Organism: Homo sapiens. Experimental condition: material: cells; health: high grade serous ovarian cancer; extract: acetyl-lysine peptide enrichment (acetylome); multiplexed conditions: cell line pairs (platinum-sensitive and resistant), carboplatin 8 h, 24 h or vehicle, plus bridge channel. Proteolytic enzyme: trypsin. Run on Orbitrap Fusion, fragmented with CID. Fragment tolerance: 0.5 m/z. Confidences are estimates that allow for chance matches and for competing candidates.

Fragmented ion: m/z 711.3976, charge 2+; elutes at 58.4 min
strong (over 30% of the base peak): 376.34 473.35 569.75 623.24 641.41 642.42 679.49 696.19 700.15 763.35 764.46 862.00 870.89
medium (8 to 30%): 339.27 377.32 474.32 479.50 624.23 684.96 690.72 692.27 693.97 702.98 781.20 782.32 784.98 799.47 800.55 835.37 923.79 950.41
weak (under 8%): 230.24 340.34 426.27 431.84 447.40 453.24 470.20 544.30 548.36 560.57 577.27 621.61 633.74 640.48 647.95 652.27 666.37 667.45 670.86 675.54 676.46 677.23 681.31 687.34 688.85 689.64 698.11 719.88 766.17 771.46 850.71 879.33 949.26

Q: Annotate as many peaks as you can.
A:
376.34,y1
453.24,b4
473.35,y2
544.30,y3
623.24,b5
641.41,y4
692.27,b6-H2O
763.35,b7-H2O
799.47,y6

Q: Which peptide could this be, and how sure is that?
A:
#1 [Acetyl]-PEPSK[Acetyl]SAPAPK[TMT6plex] (confidence 0.95)

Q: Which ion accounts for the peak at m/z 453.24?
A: m/z: 453.24 | Ion: b4 | Description: the first 4 residues (PEPS), charge 1+

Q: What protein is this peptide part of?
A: Histone H2B type 1-N (H2BC15, Q99877), residues 2 to 12 (other genes whose proteins hold it: 1).

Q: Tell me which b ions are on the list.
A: b4 and b5.